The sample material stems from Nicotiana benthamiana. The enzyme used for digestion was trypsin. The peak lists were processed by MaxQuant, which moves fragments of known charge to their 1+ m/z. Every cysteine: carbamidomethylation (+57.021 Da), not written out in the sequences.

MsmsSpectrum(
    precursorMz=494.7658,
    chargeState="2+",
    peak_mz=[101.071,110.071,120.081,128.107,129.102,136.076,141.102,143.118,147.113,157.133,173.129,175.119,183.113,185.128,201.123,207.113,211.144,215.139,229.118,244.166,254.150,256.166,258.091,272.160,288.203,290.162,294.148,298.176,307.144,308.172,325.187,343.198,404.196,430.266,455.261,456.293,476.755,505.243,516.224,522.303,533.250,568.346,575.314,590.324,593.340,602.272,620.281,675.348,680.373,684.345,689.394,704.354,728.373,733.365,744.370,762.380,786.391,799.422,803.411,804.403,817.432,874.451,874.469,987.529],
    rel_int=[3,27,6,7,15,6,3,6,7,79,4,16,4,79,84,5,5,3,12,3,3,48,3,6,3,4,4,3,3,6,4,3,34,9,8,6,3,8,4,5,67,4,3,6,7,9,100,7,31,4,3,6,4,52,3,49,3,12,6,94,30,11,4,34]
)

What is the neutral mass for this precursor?
Subtract 1.00728 from the m/z and multiply the result by 2: 987.517 Da.

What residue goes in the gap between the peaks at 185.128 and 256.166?
The gap is 71.038, which matches alanine (A), residue mass 71.037.

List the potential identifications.
ALALSPTCR
Confidence in the match: 99%

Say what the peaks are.
- y1 +R, 175.119
- y4 +PTC, 533.250
- y5 +S, 620.281
- y6 +L, 733.365
- y7 +A, 804.403
- b2 +AL, 185.128
- b3 +A, 256.166
- y4-NH3, 516.224
- y5-H2O, 602.272
- y7-H2O, 786.391
- a2, 157.133
- internal-LS-CO, 173.129
- internal-LS-H2O, 183.113
- internal-LS, 201.123
- internal-ALS-H2O, 254.150
- internal-ALS, 272.160
- internal-LSP, 298.176

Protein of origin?
Uncharacterized protein LOC104220881 (LOC104220881, A0A1U7W7B7, Nicotiana sylvestris), residues 1178 to 1186; number of other genes with the same peptide: 2.

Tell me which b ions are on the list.
b2 and b3.

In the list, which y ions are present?
y1, y4, y5, y6 and y7.

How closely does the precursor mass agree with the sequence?
Taking 494.7659 as the calculated m/z, the error equals -0.1 ppm.